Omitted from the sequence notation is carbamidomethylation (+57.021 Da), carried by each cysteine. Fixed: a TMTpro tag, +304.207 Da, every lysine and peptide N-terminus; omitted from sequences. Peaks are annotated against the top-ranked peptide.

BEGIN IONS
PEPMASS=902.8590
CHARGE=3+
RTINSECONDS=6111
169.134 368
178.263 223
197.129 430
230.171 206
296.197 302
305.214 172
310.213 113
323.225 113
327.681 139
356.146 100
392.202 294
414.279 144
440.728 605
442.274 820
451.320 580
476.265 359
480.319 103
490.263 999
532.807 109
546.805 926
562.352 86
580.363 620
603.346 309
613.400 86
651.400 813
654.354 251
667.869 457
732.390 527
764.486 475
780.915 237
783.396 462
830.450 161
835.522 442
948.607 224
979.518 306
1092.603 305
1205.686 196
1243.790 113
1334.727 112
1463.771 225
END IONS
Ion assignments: y1 +K 451.320; y2 +E 580.363; y3 +A 651.400; y4 +L 764.486; y5 +A 835.522; y6 +L 948.607; y9 +PVV 1243.790; b1 +H 442.274; b3 +PD 654.354; b3(2+) 327.681; b4 +E 783.396; b4(2+) 392.202; b5(2+) +P 440.728; b6 +V 979.518; b6(2+) 490.263; b7 +L 1092.603; b7(2+) 546.805; b8 +L 1205.686; b8(2+) 603.346; b9 +E 1334.727; b9(2+) 667.869; b10 +E 1463.771; b10(2+) 732.390; b11(2+) +P 780.915; b12(2+) +V 830.450; y2-H2O 562.352; y9-H2O(2+) 613.400; a1 414.279; PV-CO internal 169.134; PV internal 197.129; PVV internal 296.197; PVL internal 310.213; EEP internal 356.146; PVVLA internal 480.319; whole tag 305.214
Rank 1: HPDEPVLLEEPVVLALAEK
Reliability: secure
Chemical formula: C112[13C]14H206N24[15N]4O36
Mass error: +1.9 ppm
Bonds covered: 17 of 18
From protein: Aldo-keto reductase family 1 member A1 (Akr1a1, Q9JII6)
Position in protein: 222-240
Protein's organism: Mus musculus
Neutral mass: 2705.555 Da

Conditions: The specimen is from Mus musculus. The sample: material: heart. Proteins were proteolysed with trypsin. Tandem mass spectra were obtained on Orbitrap Fusion Lumos by means of HCD fragmentation.